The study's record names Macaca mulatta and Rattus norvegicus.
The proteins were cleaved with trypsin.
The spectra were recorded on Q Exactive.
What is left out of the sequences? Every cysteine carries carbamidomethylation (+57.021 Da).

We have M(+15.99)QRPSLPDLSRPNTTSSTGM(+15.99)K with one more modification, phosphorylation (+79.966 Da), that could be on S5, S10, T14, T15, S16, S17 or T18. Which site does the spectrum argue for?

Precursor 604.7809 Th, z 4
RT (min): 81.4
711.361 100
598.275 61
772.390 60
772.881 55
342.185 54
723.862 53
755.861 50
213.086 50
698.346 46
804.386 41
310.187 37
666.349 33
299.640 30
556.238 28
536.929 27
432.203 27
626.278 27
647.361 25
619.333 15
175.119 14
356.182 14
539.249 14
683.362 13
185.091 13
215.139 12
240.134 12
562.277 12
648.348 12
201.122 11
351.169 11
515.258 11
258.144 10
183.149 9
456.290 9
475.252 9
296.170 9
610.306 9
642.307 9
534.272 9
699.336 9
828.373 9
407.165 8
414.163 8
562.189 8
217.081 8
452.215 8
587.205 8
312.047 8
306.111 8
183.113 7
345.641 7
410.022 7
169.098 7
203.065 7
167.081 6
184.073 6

So it is S5: M(+15.99)QRPS(+79.97)LPDLSRPNTTSSTGM(+15.99)K. Judged by y13 2+ at 698.346, y14 2+ at 755.861 and y15 2+ at 804.386, the fit is to S5 and not to S10. Agreement with y13 2+ at 698.346, y14 2+ at 755.861 and y15 2+ at 804.386 is found for S5 but not for T14. Modification at S5 explains y13 2+ at 698.346, y14 2+ at 755.861 and y15 2+ at 804.386; modification at T15 does not.

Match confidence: 99%
Assigned peaks: b5-H3PO4 2+ 299.640; internal TGM(+15.99) 306.111; y3 351.169; b6-H3PO4 2+ 356.182; b3 432.203; y4 452.215; y5-CH4SO 475.252; y5 539.249; b10-H3PO4 2+ 562.277; b5-H3PO4 598.275; y6 626.278; y13-CH4SO 2+ 666.349; y13 2+ 698.346; b6-H3PO4 711.361; y14-CH4SO 2+ 723.862; y14 2+ 755.861; y15-CH4SO 2+ 772.390; y15 2+ 804.386; y8 828.373